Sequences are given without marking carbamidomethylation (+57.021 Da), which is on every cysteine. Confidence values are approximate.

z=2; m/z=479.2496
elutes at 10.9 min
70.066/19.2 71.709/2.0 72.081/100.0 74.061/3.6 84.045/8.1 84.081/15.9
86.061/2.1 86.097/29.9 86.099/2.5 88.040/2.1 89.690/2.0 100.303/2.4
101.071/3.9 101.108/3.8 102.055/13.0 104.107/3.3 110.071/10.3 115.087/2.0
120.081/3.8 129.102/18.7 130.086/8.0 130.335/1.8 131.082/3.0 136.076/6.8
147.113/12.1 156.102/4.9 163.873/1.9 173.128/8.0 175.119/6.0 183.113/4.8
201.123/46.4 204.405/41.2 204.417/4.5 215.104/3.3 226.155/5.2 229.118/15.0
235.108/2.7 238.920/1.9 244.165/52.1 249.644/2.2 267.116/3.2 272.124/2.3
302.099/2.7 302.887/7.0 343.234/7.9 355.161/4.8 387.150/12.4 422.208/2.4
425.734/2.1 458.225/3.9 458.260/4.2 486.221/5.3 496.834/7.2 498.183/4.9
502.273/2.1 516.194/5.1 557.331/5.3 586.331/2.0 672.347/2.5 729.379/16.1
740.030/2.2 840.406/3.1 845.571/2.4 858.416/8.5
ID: VEGDVDVPK (prob. 99%)
Modified residues: none; Chemical formula: C41H68N10O16; Intensity explained: 64%; Backbone bonds with an ion: 7 of 8; Neutral mass: 956.485 Da; Order not shown by the fragments: G3-D4
Fragment ions:
mz,ion
70.066,imm(P)
72.081,imm(V)
84.045,imm(E-18)
84.081,imm(K-17)
88.040,imm(D)
101.108,imm(K)
102.055,imm(E)
129.102,y1-18
130.086,y1-17
147.113,y1
201.123,a2
215.104,DV internal
226.155,y2-18
229.118,b2
244.165,y2
272.124,GDV internal
302.099,EGD internal
343.234,y3
387.150,GDVD internal
458.260,y4
557.331,y5
729.379,y7
840.406,y8-18
858.416,y8

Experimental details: The sample derives from Mus musculus. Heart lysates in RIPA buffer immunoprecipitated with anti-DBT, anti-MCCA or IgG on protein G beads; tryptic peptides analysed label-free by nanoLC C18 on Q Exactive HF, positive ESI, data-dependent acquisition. Conditions of this sample: treatment: IgG control pull-down. Proteolysis: trypsin. Fragmentation was carried out by HCD.